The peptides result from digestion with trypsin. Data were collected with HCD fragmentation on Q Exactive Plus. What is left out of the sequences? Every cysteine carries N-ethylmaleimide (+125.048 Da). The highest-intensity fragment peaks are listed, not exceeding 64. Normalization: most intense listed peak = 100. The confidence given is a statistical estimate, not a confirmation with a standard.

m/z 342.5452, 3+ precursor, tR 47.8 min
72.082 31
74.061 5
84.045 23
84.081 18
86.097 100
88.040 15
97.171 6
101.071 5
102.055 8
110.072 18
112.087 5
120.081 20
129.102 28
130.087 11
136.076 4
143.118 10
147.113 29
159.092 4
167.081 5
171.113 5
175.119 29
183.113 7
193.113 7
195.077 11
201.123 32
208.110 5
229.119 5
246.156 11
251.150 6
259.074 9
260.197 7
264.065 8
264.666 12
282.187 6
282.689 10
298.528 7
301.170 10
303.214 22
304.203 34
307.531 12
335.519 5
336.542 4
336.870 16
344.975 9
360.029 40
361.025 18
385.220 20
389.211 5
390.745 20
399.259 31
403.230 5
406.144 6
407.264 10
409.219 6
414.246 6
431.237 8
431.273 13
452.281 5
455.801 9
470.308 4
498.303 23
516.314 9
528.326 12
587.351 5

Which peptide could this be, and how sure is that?
DLRLPQKR - 0.99

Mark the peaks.
mz,ion
84.045,immonium Q-NH3
84.081,immonium K-NH3
86.097,immonium L/I
88.040,a1
101.071,immonium Q
112.087,immonium R-NH3
175.119,y1
193.113,b3++
201.123,a2
229.119,b2
264.666,y4++
303.214,y2
304.203,y7+++
336.542,precursor-H2O+++
336.870,precursor-NH3+++
385.220,b3
390.745,y6-NH3++
399.259,y6++
414.246,y3-NH3
431.273,y3
455.801,y7++
470.308,a4
498.303,b4
528.326,y4